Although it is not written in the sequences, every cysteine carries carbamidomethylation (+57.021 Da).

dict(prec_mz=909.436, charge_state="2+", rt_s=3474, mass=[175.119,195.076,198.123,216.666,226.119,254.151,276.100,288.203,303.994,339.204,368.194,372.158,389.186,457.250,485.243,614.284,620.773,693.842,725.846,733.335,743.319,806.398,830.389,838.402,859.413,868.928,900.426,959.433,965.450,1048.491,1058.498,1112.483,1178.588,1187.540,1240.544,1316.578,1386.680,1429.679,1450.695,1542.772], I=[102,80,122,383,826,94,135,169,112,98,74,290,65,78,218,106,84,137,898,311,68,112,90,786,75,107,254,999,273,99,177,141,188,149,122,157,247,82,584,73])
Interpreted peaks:
- y1, 175.119
- y2, 288.203
- y8, 965.450
- y9, 1112.483
- y10, 1240.544
- y10²⁺, 620.773
- y12, 1450.695
- y12²⁺, 725.846
- y14²⁺, 838.402
- b4, 368.194
- y9-CH4SO, 1048.491
- y12-CH4SO, 1386.680
- y12-CH4SO²⁺, 693.842
- y14-CH4SO²⁺, 806.398
- parent-H2O²⁺, 900.426
- internal-QPL, 339.204
- internal-LQM[+15.9949], 389.186
Matches:
1. AAPQPLQM[+15.9949]GPCAYEIR 90%
Modifications: oxidation on M8; Bonds covered: 7 of 15; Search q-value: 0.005; From protein: Coiled-coil-helix-coiled-coil-helix domain containing 10 (CHCHD10, A0AAA9SC92); Position in protein: 93-108; Species: Bos taurus; Stretches of unproven order: P3-Q4, P5-L6, G9-E14

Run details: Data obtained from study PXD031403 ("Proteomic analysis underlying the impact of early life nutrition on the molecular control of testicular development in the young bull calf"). In terms of species, the sample is from Bos taurus. Conditions of this sample: material: testes parenchyma. The peptides result from digestion with trypsin. Spectra from Q Exactive, fragmentation method HCD.